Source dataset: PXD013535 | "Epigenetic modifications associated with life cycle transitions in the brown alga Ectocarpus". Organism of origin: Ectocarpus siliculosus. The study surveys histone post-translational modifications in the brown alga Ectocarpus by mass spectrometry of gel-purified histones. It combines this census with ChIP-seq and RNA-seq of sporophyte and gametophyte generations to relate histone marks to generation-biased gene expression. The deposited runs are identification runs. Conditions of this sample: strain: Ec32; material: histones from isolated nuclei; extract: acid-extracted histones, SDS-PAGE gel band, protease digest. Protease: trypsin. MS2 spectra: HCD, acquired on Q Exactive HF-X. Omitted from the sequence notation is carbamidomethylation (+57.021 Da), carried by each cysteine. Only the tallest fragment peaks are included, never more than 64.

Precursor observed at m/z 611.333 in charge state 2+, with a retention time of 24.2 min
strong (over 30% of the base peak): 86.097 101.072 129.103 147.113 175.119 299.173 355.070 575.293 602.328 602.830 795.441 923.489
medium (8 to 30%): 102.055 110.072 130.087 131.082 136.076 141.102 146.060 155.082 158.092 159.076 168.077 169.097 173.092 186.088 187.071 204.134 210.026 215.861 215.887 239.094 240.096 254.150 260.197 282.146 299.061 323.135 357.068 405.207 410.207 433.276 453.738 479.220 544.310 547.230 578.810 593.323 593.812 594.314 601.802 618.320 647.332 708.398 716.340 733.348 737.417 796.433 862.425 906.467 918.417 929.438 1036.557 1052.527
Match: QGIQSFQGTKK
Estimated confidence: 0.99
Modifications: none | Calculated mass: 1220.6513 Da | Intensity explained: 54% | Bond coverage: 6 of 10 | Species: Ectocarpus siliculosus
Peak annotations: 147.113 y1 | 433.276 y4 | 708.398 y6 | 795.441 y7 | 923.489 y8 | 186.088 b2 | 299.173 b3 | 129.103 y1-H2O | 130.087 y1-NH3 | 544.310 y5-NH3 | 906.467 y8-NH3 | 453.738 y8-NH3²⁺ | 168.077 b2-H2O | 282.146 b3-NH3 | 410.207 b4-NH3 | 929.438 b9-H2O | 101.072 a1 | 158.092 a2 | 602.328 prec-H2O²⁺ | 602.830 prec-NH3²⁺ | 131.082 int(GT-CO) | 159.076 int(GT) | 86.097 immonium L/I